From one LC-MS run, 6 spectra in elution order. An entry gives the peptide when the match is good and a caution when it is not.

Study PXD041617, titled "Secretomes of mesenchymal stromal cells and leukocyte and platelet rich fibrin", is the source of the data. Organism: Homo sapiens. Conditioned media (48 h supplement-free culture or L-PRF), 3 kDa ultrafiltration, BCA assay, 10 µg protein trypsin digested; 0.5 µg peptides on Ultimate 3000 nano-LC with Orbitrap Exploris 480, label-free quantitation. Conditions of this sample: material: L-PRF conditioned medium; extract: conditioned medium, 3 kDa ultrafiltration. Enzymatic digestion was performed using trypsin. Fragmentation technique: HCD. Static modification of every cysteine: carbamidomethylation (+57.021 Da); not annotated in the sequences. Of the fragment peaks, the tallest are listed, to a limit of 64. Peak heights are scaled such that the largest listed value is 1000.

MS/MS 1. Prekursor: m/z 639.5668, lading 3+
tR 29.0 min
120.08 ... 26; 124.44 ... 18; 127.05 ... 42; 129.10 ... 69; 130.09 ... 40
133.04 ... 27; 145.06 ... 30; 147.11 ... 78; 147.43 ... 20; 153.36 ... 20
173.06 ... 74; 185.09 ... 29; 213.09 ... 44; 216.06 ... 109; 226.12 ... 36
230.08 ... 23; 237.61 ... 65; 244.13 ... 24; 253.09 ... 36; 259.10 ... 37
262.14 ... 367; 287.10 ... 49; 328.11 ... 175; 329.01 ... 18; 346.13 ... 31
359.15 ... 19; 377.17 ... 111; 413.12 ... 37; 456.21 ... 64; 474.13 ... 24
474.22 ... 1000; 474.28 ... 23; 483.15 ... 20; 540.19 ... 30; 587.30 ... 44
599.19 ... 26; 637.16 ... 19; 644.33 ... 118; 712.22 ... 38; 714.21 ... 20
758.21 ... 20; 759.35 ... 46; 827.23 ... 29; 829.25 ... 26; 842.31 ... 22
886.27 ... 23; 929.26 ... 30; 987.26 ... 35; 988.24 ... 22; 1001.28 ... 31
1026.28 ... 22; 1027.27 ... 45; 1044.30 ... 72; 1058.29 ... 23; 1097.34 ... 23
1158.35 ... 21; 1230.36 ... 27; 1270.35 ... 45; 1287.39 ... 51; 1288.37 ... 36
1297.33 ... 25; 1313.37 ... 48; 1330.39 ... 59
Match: [+43.0058]-GDACDHDDDNDGIPDDK 85%; alternatively none of these 15%
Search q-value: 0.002; Organism: Homo sapiens
Explained peaks:
120.08 ... 26 ?; 124.44 ... 18 ?; 127.05 ... 42 ?; 129.10 ... 69 y1-H2O; 130.09 ... 40 y1-NH3
133.04 ... 27 imm. C(cam); 145.06 ... 30 DG-CO internal; 147.11 ... 78 y1; 147.43 ... 20 ?; 153.36 ... 20 ?
173.06 ... 74 DG internal; 185.09 ... 29 PD-CO internal; 213.09 ... 44 PD internal; 216.06 ... 109 b2; 226.12 ... 36 ?
230.08 ... 23 DN internal; 237.61 ... 65 y4(2+); 244.13 ... 24 y2-H2O; 253.09 ... 36 DH internal; 259.10 ... 37 a3
262.14 ... 367 y2; 287.10 ... 49 b3; 328.11 ... 175 PDD internal; 329.01 ... 18 ?; 346.13 ... 31 ?
359.15 ... 19 y3-H2O; 377.17 ... 111 y3; 413.12 ... 37 CDH internal; 456.21 ... 64 y4-H2O; 474.13 ... 24 ?
474.22 ... 1000 y4; 474.28 ... 23 ?; 483.15 ... 20 DHDD internal; 540.19 ... 30 ?; 587.30 ... 44 y5
599.19 ... 26 ?; 637.16 ... 19 ?; 644.33 ... 118 y6; 712.22 ... 38 ?; 714.21 ... 20 ?
758.21 ... 20 ?; 759.35 ... 46 y7; 827.23 ... 29 ?; 829.25 ... 26 ?; 842.31 ... 22 y15-H2O(2+)
886.27 ... 23 ?; 929.26 ... 30 b8; 987.26 ... 35 ?; 988.24 ... 22 ?; 1001.28 ... 31 ?
1026.28 ... 22 b9-H2O; 1027.27 ... 45 ?; 1044.30 ... 72 b9; 1058.29 ... 23 ?; 1097.34 ... 23 ?
1158.35 ... 21 b10; 1230.36 ... 27 ?; 1270.35 ... 45 ?; 1287.39 ... 51 ?; 1288.37 ... 36 ?
1297.33 ... 25 ?; 1313.37 ... 48 b12-NH3; 1330.39 ... 59 b12

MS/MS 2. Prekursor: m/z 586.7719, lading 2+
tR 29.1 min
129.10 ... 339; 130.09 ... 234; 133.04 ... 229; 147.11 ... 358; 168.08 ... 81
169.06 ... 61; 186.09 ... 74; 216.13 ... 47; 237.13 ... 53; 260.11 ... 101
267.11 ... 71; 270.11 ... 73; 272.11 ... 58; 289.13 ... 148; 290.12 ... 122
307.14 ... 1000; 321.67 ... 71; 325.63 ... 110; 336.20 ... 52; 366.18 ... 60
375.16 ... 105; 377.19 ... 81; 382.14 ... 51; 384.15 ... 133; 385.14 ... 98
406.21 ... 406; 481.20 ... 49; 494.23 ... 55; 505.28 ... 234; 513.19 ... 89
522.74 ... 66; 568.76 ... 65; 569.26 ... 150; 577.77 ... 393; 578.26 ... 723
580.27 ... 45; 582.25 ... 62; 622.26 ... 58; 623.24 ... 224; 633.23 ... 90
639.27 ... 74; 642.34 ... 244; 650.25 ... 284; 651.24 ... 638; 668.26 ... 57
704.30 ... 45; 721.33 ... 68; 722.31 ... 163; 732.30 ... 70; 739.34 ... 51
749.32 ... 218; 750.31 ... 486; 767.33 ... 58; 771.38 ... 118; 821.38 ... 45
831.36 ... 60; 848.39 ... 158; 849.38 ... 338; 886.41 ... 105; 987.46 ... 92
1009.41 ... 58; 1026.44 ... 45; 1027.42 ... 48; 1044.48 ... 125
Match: QGTDEHVVCK 99%
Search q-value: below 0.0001; Organism: Homo sapiens
Explained peaks:
129.10 ... 339 y1-H2O; 130.09 ... 234 y1-NH3; 133.04 ... 229 imm. C(cam); 147.11 ... 358 y1; 168.08 ... 81 b2-H2O
169.06 ... 61 b2-NH3; 186.09 ... 74 b2; 216.13 ... 47 ?; 237.13 ... 53 HV internal; 260.11 ... 101 VC internal
267.11 ... 71 EH internal; 270.11 ... 73 b3-NH3; 272.11 ... 58 ?; 289.13 ... 148 y2-H2O; 290.12 ... 122 y2-NH3
307.14 ... 1000 y2; 321.67 ... 71 y5(2+); 325.63 ... 110 b6-H2O(2+); 336.20 ... 52 HVV internal; 366.18 ... 60 EHV internal
375.16 ... 105 b7-H2O(2+); 377.19 ... 81 y6-H2O(2+); 382.14 ... 51 DEH internal; 384.15 ... 133 b4-H2O; 385.14 ... 98 b4-NH3
406.21 ... 406 y3; 481.20 ... 49 DEHV internal; 494.23 ... 55 y8(2+); 505.28 ... 234 y4; 513.19 ... 89 b5-H2O
522.74 ... 66 y9(2+); 568.76 ... 65 ?; 569.26 ... 150 ?; 577.77 ... 393 p-H2O(2+); 578.26 ... 723 p-NH3(2+)
580.27 ... 45 ?; 582.25 ... 62 ?; 622.26 ... 58 ?; 623.24 ... 224 ?; 633.23 ... 90 ?
639.27 ... 74 ?; 642.34 ... 244 y5; 650.25 ... 284 b6-H2O; 651.24 ... 638 b6-NH3; 668.26 ... 57 b6
704.30 ... 45 ?; 721.33 ... 68 ?; 722.31 ... 163 ?; 732.30 ... 70 ?; 739.34 ... 51 a7
749.32 ... 218 b7-H2O; 750.31 ... 486 b7-NH3; 767.33 ... 58 b7; 771.38 ... 118 y6; 821.38 ... 45 ?
831.36 ... 60 ?; 848.39 ... 158 b8-H2O; 849.38 ... 338 b8-NH3; 886.41 ... 105 y7; 987.46 ... 92 y8
1009.41 ... 58 b9-NH3; 1026.44 ... 45 b9; 1027.42 ... 48 ?; 1044.48 ... 125 y9

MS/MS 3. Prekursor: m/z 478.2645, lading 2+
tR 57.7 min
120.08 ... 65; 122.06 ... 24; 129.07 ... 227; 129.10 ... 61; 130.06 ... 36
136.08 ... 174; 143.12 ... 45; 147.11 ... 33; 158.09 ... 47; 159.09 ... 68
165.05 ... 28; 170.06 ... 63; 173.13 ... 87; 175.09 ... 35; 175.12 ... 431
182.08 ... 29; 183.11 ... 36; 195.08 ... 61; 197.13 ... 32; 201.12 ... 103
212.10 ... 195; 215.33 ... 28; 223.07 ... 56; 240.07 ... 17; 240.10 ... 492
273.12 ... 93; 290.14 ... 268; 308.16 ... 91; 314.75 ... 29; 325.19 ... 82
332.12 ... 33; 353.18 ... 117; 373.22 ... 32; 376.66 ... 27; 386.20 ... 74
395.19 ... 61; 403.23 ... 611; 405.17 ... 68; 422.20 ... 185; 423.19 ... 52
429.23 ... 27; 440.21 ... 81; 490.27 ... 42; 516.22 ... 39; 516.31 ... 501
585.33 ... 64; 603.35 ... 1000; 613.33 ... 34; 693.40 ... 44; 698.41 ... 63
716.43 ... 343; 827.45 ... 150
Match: [-18.0106]-EQLSLLDR 75%; alternatively none of these 25%
Explained peaks:
120.08 ... 65 ?; 122.06 ... 24 ?; 129.07 ... 227 ?; 129.10 ... 61 ?; 130.06 ... 36 ?
136.08 ... 174 ?; 143.12 ... 45 ?; 147.11 ... 33 ?; 158.09 ... 47 y1-NH3; 159.09 ... 68 ?
165.05 ... 28 ?; 170.06 ... 63 ?; 173.13 ... 87 LS-CO internal; 175.09 ... 35 ?; 175.12 ... 431 y1
182.08 ... 29 ?; 183.11 ... 36 LS-H2O internal; 195.08 ... 61 ?; 197.13 ... 32 ?; 201.12 ... 103 LS internal
212.10 ... 195 a2; 215.33 ... 28 ?; 223.07 ... 56 b2-NH3; 240.07 ... 17 ?; 240.10 ... 492 b2
273.12 ... 93 y2-NH3; 290.14 ... 268 y2; 308.16 ... 91 ?; 314.75 ... 29 ?; 325.19 ... 82 a3
332.12 ... 33 ?; 353.18 ... 117 b3; 373.22 ... 32 ?; 376.66 ... 27 ?; 386.20 ... 74 y3-NH3
395.19 ... 61 ?; 403.23 ... 611 y3; 405.17 ... 68 ?; 422.20 ... 185 b4-H2O; 423.19 ... 52 ?
429.23 ... 27 SLLD internal; 440.21 ... 81 b4; 490.27 ... 42 ?; 516.22 ... 39 ?; 516.31 ... 501 y4
585.33 ... 64 y5-H2O; 603.35 ... 1000 y5; 613.33 ... 34 ?; 693.40 ... 44 ?; 698.41 ... 63 y6-H2O
716.43 ... 343 y6; 827.45 ... 150 ?

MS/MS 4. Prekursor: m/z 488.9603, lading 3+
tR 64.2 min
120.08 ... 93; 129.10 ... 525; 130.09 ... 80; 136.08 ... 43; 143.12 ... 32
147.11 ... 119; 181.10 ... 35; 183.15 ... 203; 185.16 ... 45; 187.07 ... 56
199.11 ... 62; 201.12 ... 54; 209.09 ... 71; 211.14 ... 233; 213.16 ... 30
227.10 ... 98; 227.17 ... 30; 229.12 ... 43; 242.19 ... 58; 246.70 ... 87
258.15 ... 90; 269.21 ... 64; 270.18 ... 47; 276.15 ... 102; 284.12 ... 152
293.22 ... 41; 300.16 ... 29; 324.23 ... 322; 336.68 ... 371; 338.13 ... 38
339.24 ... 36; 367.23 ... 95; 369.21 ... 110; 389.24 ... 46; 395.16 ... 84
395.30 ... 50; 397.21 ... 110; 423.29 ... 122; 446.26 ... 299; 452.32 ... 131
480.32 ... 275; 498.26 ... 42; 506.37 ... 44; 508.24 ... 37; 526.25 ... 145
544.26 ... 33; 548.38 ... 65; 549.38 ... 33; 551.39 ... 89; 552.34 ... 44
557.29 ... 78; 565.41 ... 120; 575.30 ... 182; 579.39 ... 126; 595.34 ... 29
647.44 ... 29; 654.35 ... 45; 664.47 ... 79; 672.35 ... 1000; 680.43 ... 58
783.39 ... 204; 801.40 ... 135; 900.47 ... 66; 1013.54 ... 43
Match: IKPLLVEPEGLEK 99%
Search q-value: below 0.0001
Explained peaks:
120.08 ... 93 ?; 129.10 ... 525 y1-H2O; 130.09 ... 80 y1-NH3; 136.08 ... 43 ?; 143.12 ... 32 ?
147.11 ... 119 y1; 181.10 ... 35 ?; 183.15 ... 203 PL-CO internal; 185.16 ... 45 LV-CO internal; 187.07 ... 56 EG internal
199.11 ... 62 EP-CO internal; 201.12 ... 54 VE-CO internal; 209.09 ... 71 EP-H2O internal; 211.14 ... 233 PL internal; 213.16 ... 30 LV internal
227.10 ... 98 EP internal; 227.17 ... 30 LL internal; 229.12 ... 43 VE internal; 242.19 ... 58 b2; 246.70 ... 87 ?
258.15 ... 90 y2-H2O; 269.21 ... 64 ?; 270.18 ... 47 ?; 276.15 ... 102 y2; 284.12 ... 152 PEG internal
293.22 ... 41 ?; 300.16 ... 29 EGL internal; 324.23 ... 322 b6-NH3(2+); 336.68 ... 371 y6(2+); 338.13 ... 38 ?
339.24 ... 36 b3; 367.23 ... 95 ?; 369.21 ... 110 ?; 389.24 ... 46 y3; 395.16 ... 84 ?
395.30 ... 50 ?; 397.21 ... 110 PEGL internal; 423.29 ... 122 PLLV internal; 446.26 ... 299 y4; 452.32 ... 131 b4
480.32 ... 275 ?; 498.26 ... 42 ?; 506.37 ... 44 ?; 508.24 ... 37 ?; 526.25 ... 145 PEGLE internal
544.26 ... 33 ?; 548.38 ... 65 b5-NH3; 549.38 ... 33 ?; 551.39 ... 89 ?; 552.34 ... 44 PLLVE internal
557.29 ... 78 y5-H2O; 565.41 ... 120 b5; 575.30 ... 182 y5; 579.39 ... 126 ?; 595.34 ... 29 ?
647.44 ... 29 b6-NH3; 654.35 ... 45 y6-H2O; 664.47 ... 79 b6; 672.35 ... 1000 y6; 680.43 ... 58 ?
783.39 ... 204 y7-H2O; 801.40 ... 135 y7; 900.47 ... 66 y8; 1013.54 ... 43 y9

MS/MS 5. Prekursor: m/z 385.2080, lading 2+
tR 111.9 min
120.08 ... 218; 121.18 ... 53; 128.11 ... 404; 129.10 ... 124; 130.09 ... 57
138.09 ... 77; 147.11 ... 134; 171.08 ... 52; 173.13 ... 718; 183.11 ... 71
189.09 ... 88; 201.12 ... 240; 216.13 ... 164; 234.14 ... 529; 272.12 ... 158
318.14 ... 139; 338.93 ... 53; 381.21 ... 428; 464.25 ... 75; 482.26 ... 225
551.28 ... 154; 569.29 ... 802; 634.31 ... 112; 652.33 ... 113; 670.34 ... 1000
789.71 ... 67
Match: VTSTFSK 99%
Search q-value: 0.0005; Organism: Homo sapiens
Explained peaks:
120.08 ... 218 imm. F; 121.18 ... 53 ?; 128.11 ... 404 ?; 129.10 ... 124 y1-H2O; 130.09 ... 57 y1-NH3
138.09 ... 77 ?; 147.11 ... 134 y1; 171.08 ... 52 TS-H2O internal; 173.13 ... 718 a2; 183.11 ... 71 b2-H2O
189.09 ... 88 TS internal; 201.12 ... 240 b2; 216.13 ... 164 y2-H2O; 234.14 ... 529 y2; 272.12 ... 158 ?
318.14 ... 139 ?; 338.93 ... 53 ?; 381.21 ... 428 y3; 464.25 ... 75 y4-H2O; 482.26 ... 225 y4
551.28 ... 154 y5-H2O; 569.29 ... 802 y5; 634.31 ... 112 ?; 652.33 ... 113 y6-H2O; 670.34 ... 1000 y6
789.71 ... 67 ?

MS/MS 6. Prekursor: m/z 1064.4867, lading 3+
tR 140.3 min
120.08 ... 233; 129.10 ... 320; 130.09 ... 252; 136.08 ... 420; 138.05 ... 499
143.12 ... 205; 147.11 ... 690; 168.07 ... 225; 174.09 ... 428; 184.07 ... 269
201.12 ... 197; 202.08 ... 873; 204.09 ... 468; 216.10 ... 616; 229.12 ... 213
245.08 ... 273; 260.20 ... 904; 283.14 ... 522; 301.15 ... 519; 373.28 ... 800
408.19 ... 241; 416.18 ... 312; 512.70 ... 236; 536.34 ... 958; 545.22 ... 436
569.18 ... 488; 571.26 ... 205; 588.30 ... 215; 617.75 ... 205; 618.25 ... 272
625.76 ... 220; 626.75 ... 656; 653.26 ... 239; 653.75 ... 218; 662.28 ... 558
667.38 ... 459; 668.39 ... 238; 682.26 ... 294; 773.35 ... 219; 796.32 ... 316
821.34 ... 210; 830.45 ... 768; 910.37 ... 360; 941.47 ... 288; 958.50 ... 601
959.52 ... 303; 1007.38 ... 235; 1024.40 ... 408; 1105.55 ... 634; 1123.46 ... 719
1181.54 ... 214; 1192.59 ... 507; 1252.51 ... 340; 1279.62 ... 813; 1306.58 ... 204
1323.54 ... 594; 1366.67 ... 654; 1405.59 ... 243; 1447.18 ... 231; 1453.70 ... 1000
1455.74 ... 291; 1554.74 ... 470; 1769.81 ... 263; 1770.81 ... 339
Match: NSVDELNNNVEAVSQTSSSSFQYMYLLK with an aluminium ion in place of three protons (+23.958 Da) (unlocalised) 90%
Organism: Homo sapiens
Explained peaks:
120.08 ... 233 imm. F; 129.10 ... 320 y1-H2O; 130.09 ... 252 y1-NH3; 136.08 ... 420 imm. Y; 138.05 ... 499 ?
143.12 ... 205 ?; 147.11 ... 690 y1; 168.07 ... 225 ?; 174.09 ... 428 a2; 184.07 ... 269 b2-H2O
201.12 ... 197 VE-CO internal; 202.08 ... 873 b2; 204.09 ... 468 ?; 216.10 ... 616 SQ internal; 229.12 ... 213 VE internal
245.08 ... 273 ?; 260.20 ... 904 y2; 283.14 ... 522 b3-H2O; 301.15 ... 519 b3; 373.28 ... 800 y3
408.19 ... 241 MYL internal; 416.18 ... 312 b4; 512.70 ... 236 ?; 536.34 ... 958 y4; 545.22 ... 436 ?
569.18 ... 488 b5; 571.26 ... 205 YMYL internal; 588.30 ... 215 y9-NH3(2+); 617.75 ... 205 ?; 618.25 ... 272 ?
625.76 ... 220 ?; 626.75 ... 656 ?; 653.26 ... 239 ?; 653.75 ... 218 ?; 662.28 ... 558 ?
667.38 ... 459 y5; 668.39 ... 238 ?; 682.26 ... 294 b6; 773.35 ... 219 ?; 796.32 ... 316 b7
821.34 ... 210 ?; 830.45 ... 768 y6; 910.37 ... 360 ?; 941.47 ... 288 y7-NH3; 958.50 ... 601 y7
959.52 ... 303 ?; 1007.38 ... 235 ?; 1024.40 ... 408 b9; 1105.55 ... 634 ?; 1123.46 ... 719 b10
1181.54 ... 214 ?; 1192.59 ... 507 y9; 1252.51 ... 340 b11; 1279.62 ... 813 y10; 1306.58 ... 204 ?
1323.54 ... 594 b12; 1366.67 ... 654 y11; 1405.59 ... 243 b13-NH3; 1447.18 ... 231 ?; 1453.70 ... 1000 y12
1455.74 ... 291 ?; 1554.74 ... 470 y13; 1769.81 ... 263 ?; 1770.81 ... 339 ?